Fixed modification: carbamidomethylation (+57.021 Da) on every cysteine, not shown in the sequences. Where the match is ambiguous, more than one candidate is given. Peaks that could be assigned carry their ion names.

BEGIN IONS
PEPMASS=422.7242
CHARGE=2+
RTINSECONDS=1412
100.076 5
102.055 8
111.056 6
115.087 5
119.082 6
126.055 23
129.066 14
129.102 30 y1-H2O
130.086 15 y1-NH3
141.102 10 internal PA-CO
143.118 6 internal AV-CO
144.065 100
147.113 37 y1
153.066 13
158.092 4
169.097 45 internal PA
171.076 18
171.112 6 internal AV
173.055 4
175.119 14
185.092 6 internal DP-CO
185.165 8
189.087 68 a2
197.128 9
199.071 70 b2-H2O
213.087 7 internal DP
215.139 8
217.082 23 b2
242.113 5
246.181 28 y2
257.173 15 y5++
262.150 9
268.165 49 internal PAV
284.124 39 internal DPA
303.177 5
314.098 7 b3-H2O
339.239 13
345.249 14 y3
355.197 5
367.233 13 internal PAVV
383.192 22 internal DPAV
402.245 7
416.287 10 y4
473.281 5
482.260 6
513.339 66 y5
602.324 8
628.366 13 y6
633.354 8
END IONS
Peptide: DTDPAVVK
ID confidence: 99%
Competing matches: none
Molecular formula: C36H61N9O14
Monoisotopic mass: 843.4338 Da
Precursor mass error: +0.1 ppm
Share of listed intensity explained: 66%
Bond coverage: 6 of 7
Order taken from the database: D1-T2

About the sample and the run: Sample origin: Synechococcus elongatus PCC 7942 = FACHB-805. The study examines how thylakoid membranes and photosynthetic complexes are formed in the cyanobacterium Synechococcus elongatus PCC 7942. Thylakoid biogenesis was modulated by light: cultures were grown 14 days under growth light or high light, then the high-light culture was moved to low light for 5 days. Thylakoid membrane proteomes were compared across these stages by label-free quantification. Experimental condition: strain: PCC 7942; material: isolated thylakoid membranes; genotype: wild type; medium: BG11; treatment: growth light (40 µmol photons m-2 s-1); time: 14 days. Digest: trypsin. The spectra were recorded on Q Exactive.